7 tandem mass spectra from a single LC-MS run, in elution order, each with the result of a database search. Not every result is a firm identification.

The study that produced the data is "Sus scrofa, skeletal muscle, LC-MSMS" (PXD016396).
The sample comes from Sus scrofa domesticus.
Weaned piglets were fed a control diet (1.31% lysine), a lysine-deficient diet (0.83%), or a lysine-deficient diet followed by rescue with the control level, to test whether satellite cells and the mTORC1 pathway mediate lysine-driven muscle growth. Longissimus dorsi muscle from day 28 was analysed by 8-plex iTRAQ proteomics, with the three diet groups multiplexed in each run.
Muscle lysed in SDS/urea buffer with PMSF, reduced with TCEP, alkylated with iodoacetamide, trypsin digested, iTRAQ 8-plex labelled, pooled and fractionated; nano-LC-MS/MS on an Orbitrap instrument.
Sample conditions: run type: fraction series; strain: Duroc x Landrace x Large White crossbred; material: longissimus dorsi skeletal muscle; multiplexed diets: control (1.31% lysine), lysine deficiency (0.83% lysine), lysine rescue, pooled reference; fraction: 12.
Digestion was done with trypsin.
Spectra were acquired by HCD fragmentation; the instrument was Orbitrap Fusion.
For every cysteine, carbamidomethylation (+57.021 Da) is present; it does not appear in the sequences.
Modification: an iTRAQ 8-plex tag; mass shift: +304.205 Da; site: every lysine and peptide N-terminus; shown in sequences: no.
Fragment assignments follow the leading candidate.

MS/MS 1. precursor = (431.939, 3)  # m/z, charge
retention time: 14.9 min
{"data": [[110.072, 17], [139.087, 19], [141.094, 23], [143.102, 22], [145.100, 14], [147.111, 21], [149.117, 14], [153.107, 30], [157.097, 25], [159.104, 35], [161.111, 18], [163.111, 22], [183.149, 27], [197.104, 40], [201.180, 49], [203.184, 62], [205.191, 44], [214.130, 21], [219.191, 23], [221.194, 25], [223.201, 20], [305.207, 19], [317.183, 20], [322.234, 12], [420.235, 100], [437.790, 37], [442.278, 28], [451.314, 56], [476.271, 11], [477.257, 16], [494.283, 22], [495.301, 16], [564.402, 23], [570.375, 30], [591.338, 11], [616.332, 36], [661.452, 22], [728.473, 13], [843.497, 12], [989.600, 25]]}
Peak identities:
y1 +K 451.314
y2 +I 564.402
y3 +P 661.452
b6 843.497
Assignment: AAGEPIK (high)
Mods: only the fixed ones
Calculated monoisotopic mass: 1292.7914 Da
Explained intensity: 11%

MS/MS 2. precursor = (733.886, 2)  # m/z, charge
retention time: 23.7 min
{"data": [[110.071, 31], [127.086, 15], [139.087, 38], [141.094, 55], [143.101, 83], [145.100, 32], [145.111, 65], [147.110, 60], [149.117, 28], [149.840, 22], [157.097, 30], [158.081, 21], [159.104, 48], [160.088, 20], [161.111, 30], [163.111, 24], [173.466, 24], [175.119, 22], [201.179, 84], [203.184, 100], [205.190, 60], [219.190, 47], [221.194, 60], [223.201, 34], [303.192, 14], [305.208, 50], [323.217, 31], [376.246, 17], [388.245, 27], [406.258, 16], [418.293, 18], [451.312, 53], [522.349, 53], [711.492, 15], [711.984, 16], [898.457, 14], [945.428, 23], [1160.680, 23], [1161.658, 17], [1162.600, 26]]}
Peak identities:
y1 +K 451.312
y2 +A 522.349
y5 +TCD 898.457
b1 +T 406.258
b5 945.428
cleaved tag 305.208
Assignment: TYTCDAK (high)
Mods: only the fixed ones
Calculated monoisotopic mass: 1465.7696 Da
Explained intensity: 14%

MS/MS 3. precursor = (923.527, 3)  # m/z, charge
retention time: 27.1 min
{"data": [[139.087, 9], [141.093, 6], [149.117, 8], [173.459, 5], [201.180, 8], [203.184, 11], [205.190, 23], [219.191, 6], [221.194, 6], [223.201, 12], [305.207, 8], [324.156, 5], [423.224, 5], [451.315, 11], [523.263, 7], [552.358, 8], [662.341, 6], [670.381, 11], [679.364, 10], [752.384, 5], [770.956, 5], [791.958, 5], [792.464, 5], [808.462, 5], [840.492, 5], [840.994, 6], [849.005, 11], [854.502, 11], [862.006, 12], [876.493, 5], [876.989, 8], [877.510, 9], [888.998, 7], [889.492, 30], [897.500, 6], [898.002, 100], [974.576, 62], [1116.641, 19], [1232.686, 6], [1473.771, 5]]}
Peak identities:
y1 +K 451.315
y2 +T 552.358
y5 +PEV 877.510
y6 +P 974.576
b4 1116.641
b8 2+ 791.958
b9 2+ +P 840.492
b10 2+ +D 898.002
b10-H2O 2+ 888.998
b10-NH3 2+ 889.492
PPE internal 324.156
b8 2+ iso1 792.464
b9 2+ iso1 840.994
Assignment: TKYDRPGRPDPPEVTK (high)
Mods: only the fixed ones
Calculated monoisotopic mass: 2767.5749 Da
Explained intensity: 55%

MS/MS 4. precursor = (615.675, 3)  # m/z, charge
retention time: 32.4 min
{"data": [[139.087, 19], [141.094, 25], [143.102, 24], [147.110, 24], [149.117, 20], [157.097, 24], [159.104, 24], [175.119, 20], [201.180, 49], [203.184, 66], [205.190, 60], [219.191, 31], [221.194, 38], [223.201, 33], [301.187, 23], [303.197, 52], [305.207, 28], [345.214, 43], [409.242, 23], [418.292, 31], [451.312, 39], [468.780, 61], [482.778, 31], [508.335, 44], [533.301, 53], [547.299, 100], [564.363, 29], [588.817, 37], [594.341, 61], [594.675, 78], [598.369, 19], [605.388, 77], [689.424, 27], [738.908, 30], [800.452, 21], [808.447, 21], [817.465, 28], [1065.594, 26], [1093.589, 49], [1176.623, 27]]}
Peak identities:
y1 +K 451.312
y2 +G 508.335
y3 +P 605.388
y3 2+ 303.197
b1 +I 418.292
b3 +RD 689.424
b3 2+ 345.214
b4 +Q 817.465
b4 2+ 409.242
b5 2+ +F 482.778
b6 +E 1093.589
b6 2+ 547.299
b4-NH3 800.452
b7-CH4SO 1176.623
a6 1065.594
p-CH4SO 3+ 594.341
p-CH4SO 3+ iso1 594.675
Assignment: IRDQFEM(ox)PGK (very high)
Mods: oxidation on M7
Calculated monoisotopic mass: 1844.0076 Da
Explained intensity: 50%

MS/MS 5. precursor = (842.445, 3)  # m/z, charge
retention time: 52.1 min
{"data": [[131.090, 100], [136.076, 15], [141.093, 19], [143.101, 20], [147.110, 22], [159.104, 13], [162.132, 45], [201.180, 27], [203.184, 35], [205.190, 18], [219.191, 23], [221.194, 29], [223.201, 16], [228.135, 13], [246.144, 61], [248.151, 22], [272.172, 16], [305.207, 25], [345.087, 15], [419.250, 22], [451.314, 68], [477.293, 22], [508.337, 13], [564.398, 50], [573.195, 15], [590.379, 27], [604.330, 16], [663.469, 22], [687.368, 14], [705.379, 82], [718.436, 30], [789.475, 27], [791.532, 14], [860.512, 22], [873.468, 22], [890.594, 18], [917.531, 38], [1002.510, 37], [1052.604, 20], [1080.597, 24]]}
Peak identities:
y1 +K 451.314
y2 +L 564.398
y3 +V 663.469
y4 +Q 791.532
y5 +V 890.594
b1 +N 419.250
b3 +QG 604.330
b4 +T 705.379
b6 +PA 873.468
b7 +E 1002.510
b4-H2O 687.368
PAECD internal 573.195
Assignment: NQGTPAECDCVVVQVLK (very high)
Mods: only the fixed ones
Calculated monoisotopic mass: 2524.3239 Da
Explained intensity: 34%

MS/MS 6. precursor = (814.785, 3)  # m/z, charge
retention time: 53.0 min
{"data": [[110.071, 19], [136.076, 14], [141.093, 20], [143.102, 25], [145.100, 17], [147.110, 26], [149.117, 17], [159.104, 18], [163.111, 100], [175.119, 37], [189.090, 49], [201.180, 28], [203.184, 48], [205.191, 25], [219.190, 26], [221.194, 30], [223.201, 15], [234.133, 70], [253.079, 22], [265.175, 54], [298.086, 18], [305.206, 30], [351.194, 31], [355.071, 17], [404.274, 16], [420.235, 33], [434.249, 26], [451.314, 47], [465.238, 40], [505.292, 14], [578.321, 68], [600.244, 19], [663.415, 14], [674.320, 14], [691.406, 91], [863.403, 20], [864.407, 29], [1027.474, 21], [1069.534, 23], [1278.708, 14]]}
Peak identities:
y1 +K 451.314
b1 +E 434.249
b2 +A 505.292
Assignment: EAFTVIDQNRDGIIDK (low)

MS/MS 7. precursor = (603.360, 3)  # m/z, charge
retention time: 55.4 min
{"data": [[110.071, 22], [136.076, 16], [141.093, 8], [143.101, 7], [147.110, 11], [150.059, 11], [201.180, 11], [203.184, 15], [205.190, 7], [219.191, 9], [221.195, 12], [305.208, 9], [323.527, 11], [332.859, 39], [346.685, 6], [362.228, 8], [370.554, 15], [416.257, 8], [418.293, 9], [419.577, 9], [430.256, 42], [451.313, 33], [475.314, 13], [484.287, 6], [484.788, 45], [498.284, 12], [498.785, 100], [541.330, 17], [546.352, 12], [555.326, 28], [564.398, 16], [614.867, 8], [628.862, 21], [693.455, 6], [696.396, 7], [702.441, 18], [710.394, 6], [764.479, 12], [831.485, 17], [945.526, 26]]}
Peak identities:
y1 +K 451.313
y2 +L 564.398
y4 +AE 764.479
b1 +G 362.228
b2 +L 475.314
b3 +A 546.352
b5 +GV 702.441
b6 +E 831.485
b7 +N 945.526
Assignment: GLAGVENVAELK (very high)
Mods: only the fixed ones
Calculated monoisotopic mass: 1807.0665 Da
Explained intensity: 22%